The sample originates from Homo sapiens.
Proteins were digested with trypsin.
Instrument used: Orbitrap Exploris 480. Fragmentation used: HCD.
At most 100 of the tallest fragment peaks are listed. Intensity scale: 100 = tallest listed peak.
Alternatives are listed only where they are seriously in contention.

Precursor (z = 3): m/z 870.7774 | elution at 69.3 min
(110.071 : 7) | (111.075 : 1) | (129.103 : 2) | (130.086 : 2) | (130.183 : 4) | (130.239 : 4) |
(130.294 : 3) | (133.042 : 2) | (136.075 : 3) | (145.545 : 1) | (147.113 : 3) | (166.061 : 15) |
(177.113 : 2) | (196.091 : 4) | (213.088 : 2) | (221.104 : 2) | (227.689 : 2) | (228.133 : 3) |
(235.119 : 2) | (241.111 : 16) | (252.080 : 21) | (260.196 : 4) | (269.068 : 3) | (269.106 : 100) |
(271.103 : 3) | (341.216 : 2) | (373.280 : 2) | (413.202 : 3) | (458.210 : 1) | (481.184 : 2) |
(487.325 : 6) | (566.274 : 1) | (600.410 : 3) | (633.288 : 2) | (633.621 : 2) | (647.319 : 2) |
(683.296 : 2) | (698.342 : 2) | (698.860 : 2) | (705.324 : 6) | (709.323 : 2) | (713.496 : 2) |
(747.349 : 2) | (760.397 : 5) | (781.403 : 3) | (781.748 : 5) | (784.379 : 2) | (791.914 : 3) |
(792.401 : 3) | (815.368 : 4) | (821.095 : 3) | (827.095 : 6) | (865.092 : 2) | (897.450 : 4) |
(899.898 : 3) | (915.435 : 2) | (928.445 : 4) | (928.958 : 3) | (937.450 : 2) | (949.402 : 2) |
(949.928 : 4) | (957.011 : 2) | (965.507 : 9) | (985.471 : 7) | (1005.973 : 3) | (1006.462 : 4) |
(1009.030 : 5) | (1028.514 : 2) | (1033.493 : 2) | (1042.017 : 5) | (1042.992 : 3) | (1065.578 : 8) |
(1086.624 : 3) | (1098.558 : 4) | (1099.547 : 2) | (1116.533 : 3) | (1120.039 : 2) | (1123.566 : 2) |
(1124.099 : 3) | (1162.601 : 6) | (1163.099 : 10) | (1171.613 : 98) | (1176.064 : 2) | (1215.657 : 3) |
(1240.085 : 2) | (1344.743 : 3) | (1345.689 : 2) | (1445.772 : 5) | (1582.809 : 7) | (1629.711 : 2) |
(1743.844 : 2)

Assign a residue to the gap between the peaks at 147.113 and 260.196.
Observed difference: 113.083. Matching residue: leucine or isoleucine (L/I). Residue mass: 113.084.

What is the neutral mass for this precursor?
Taking the proton mass 1.00728 off the m/z and then multiplying by 3 gives 2609.310 Da.

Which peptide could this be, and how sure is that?
* MHPDLSPHLHTEEC[Carbamidomethyl]NVLINLLK (99%)

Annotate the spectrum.
110.071 = imm(H), 111.075 = imm(H) M+1, 129.103 = y1-H2O, 130.086 = y1-NH3, 133.042 = imm(C(cam)), 147.113 = y1, 213.088 = int PD, 228.133 = int IN, 235.119 = int HP, 241.111 = a2, 260.196 = y2, 269.106 = b2, 341.216 = int LIN, 373.280 = y3, 413.202 = int PDLS, 458.210 = b8++, 481.184 = b4, 487.325 = y4, 600.410 = y5, 647.319 = int PDLSPH, 713.496 = y6, 791.914 = y13++, 827.095 = y21+++, 865.092 = precursor-NH3+++, 899.898 = b15++, 949.402 = b16++, 957.011 = y16-NH3++, 965.507 = y16++, 1005.973 = b17++, 1009.030 = y17++, 1028.514 = b9, 1065.578 = y18++, 1086.624 = y9, 1162.601 = y20-H2O++, 1163.099 = y20-NH3++, 1171.613 = y20++, 1176.064 = b20++, 1215.657 = y10, 1344.743 = y11, 1445.772 = y12, 1582.809 = y13